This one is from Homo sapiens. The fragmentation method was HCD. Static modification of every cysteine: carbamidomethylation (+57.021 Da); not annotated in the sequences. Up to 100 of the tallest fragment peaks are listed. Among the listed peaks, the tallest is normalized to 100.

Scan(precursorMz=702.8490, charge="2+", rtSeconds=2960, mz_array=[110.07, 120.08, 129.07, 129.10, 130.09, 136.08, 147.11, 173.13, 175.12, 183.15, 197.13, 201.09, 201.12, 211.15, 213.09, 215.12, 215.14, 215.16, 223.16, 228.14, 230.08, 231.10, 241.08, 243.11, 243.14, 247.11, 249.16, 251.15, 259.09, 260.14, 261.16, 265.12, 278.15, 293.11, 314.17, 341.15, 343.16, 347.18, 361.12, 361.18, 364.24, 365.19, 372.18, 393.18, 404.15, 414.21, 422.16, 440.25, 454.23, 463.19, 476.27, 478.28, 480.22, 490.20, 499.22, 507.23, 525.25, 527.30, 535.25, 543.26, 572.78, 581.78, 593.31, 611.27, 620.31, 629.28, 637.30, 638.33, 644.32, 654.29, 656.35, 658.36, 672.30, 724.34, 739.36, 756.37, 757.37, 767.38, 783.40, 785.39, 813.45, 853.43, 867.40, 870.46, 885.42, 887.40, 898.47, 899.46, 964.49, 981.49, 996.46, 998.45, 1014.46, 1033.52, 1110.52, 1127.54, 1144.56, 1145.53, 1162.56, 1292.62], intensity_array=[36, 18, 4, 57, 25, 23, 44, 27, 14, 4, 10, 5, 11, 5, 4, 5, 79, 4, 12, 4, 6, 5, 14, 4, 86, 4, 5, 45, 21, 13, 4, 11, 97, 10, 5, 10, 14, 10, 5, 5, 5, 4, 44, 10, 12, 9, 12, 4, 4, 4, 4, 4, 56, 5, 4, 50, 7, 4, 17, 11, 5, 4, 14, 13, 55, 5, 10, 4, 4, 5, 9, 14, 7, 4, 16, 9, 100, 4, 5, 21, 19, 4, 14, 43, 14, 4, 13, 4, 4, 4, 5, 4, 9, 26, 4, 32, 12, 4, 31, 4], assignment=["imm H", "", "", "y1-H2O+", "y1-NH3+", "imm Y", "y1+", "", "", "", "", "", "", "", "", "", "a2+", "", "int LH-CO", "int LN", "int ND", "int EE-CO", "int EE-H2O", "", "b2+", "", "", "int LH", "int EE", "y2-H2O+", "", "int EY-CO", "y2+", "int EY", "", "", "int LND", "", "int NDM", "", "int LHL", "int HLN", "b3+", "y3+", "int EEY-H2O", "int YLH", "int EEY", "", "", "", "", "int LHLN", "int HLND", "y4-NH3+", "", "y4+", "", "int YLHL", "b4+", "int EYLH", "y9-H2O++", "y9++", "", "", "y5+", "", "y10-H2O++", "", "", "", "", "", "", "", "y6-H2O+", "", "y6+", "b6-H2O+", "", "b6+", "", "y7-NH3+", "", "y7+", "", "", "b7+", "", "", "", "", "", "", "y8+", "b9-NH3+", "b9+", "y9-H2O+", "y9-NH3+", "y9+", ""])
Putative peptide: IEEYLHLNDMK, probability 99%
Modified residues: none
Chemical formula: C62H97N15O20S
Calculated monoisotopic mass: 1403.6755 Da
Precursor mass error: +5.7 ppm
Explained intensity: 77%
Bonds covered: 9 of 10
Protein: Eukaryotic translation initiation factor 4 gamma 1 (EIF4G1, Q04637)
Location: 1250-1260
Stretches of unproven order: I1-E2